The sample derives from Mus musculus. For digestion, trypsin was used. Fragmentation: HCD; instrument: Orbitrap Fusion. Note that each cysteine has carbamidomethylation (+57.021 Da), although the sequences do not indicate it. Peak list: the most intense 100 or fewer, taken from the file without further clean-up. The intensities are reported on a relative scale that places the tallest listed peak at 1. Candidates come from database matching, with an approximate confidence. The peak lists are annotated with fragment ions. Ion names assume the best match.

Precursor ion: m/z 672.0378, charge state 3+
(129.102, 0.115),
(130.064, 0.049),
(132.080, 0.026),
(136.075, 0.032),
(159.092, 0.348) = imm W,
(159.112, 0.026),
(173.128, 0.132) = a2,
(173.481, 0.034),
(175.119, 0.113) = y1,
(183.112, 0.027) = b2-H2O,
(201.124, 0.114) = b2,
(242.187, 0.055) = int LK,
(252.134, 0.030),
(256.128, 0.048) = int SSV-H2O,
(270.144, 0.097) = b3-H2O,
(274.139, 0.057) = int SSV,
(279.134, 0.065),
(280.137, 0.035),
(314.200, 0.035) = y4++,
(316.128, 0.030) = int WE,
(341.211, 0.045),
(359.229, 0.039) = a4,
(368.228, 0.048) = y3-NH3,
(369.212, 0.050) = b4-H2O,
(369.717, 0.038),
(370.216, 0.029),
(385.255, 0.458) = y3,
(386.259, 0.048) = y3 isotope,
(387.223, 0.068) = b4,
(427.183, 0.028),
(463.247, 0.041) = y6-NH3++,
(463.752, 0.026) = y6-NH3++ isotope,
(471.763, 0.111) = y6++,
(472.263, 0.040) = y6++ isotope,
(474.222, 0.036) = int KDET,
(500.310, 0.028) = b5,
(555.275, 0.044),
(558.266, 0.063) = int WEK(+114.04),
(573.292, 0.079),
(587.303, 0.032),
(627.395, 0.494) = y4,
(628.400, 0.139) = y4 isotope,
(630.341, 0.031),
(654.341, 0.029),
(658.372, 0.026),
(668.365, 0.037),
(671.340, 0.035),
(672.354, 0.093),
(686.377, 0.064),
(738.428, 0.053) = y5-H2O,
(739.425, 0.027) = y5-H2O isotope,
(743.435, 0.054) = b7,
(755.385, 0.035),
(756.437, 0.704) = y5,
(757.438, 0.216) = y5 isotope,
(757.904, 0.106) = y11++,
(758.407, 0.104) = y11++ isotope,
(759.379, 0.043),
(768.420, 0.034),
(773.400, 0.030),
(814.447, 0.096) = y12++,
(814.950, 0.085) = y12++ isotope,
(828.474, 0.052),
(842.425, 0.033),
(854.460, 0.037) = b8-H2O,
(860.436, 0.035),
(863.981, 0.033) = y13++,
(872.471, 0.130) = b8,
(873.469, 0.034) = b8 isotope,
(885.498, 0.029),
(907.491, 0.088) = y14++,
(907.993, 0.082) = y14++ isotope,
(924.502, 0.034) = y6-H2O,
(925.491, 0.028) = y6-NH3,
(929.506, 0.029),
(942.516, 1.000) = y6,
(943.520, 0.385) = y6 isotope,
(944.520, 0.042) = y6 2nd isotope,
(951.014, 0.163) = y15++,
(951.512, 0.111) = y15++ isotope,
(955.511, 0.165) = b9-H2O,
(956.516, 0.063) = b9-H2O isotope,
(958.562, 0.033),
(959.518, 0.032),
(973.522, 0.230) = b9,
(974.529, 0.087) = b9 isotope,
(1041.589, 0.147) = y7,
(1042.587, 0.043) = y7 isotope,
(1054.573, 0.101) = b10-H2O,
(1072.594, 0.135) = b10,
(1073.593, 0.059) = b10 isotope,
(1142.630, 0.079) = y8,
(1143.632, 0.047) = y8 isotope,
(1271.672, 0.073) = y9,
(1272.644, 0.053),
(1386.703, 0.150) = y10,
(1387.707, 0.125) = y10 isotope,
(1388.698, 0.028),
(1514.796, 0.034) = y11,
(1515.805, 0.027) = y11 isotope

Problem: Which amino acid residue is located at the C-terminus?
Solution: R = arginine.

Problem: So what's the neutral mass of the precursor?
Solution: Take the m/z, subtract 1.00728, multiply what remains by 3, and you get 2013.092 Da.

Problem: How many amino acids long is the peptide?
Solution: The peptide has 16 residues.

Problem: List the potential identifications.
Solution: LSSVLKDETVWEK(+114.04)PLR
Reliability: confident

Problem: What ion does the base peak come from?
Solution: That peak, m/z 942.516, is y6: the last 6 residues (WEKPLR), charge 1+.

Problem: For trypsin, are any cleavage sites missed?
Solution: 1, on the C-terminal side of K6.